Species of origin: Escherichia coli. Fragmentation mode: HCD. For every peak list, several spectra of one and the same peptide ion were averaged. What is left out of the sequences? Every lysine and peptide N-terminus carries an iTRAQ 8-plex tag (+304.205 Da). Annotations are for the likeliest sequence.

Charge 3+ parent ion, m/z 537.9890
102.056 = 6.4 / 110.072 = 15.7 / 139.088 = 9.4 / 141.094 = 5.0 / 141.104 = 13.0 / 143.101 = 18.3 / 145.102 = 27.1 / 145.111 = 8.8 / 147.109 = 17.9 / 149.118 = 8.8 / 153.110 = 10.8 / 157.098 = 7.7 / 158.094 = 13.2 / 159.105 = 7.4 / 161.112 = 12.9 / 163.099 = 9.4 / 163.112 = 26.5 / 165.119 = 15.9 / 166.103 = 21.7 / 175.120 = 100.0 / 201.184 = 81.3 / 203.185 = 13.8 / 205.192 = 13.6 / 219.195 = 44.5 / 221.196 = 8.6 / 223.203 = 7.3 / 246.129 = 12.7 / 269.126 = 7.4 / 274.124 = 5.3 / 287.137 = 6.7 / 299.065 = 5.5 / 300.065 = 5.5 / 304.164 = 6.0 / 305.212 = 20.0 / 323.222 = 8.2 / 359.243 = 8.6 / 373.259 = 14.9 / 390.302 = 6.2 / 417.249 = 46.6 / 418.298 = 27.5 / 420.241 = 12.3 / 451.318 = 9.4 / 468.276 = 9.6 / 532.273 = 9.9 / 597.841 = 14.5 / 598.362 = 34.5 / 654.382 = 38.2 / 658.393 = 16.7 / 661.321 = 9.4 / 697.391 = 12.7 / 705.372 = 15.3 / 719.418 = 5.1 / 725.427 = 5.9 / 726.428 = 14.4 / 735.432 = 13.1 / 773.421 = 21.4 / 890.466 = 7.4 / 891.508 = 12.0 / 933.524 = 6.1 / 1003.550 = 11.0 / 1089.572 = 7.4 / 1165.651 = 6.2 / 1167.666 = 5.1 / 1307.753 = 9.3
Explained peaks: 175.120 (y1); 304.164 (y2); 417.249 (y3); 532.273 (y4); 661.321 (y5); 597.841 (y7++); 418.298 (b1); 598.362 (b5++); 719.418 (b7++); 158.094 (y1-NH3); 287.137 (y2-NH3); 390.302 (a1); 102.056 (immonium E); 305.212 (cleaved tag)
Interpretation: ITKEDIER (99%)
PTMs: only the fixed ones; Elemental formula: C56[13C]14H122N18[15N]2O22; Calculated monoisotopic mass: 1610.9453 Da; Bond coverage: 6 of 7; From protein: Cytochrome bd-I ubiquinol oxidase subunit 2 (cydB, P0ABK2); Taxon: Escherichia coli; Residues whose order the peaks leave open: T2-K3